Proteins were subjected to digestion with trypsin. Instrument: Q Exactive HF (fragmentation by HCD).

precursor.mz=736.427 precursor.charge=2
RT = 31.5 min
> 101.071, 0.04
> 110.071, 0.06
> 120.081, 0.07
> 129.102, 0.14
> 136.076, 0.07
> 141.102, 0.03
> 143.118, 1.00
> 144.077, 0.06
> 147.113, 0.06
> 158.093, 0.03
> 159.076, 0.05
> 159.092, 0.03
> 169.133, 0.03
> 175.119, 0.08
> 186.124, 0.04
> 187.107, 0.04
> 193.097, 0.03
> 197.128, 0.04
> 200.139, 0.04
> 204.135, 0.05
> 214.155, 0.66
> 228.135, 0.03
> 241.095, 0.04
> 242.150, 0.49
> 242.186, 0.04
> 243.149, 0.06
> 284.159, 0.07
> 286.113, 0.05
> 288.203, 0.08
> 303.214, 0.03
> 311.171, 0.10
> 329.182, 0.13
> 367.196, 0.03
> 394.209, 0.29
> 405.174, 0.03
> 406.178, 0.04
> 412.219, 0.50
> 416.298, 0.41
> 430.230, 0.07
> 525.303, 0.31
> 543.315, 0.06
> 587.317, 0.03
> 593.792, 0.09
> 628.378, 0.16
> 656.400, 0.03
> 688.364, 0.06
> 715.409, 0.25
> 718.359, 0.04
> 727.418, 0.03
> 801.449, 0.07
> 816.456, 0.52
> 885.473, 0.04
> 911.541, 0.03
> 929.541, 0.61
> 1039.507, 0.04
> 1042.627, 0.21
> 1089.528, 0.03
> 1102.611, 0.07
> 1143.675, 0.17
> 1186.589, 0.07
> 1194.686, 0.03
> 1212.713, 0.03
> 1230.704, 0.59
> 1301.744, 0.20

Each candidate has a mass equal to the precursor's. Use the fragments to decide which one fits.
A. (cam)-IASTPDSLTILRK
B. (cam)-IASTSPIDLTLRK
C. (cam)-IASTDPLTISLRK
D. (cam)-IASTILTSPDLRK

D, peptide (cam)-IASTILTSPDLRK. Matched b and y ions stand at 10 for A, 10 for B, 10 for C and 16 for D.

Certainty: good, 85%
Fragment matches:
mz,ion
129.102,y1-H2O
143.118,a1
147.113,y1
159.076,int. AS
214.155,a2
242.150,b2
303.214,y2
311.171,b3-H2O
329.182,b3
412.219,b4-H2O
416.298,y3
430.230,b4
525.303,b5-H2O
543.315,b5
628.378,y5
656.400,b6
715.409,y6
727.418,precursor-H2O++
816.456,y7
929.541,y8
1042.627,y9
1143.675,y10
1230.704,y11
1301.744,y12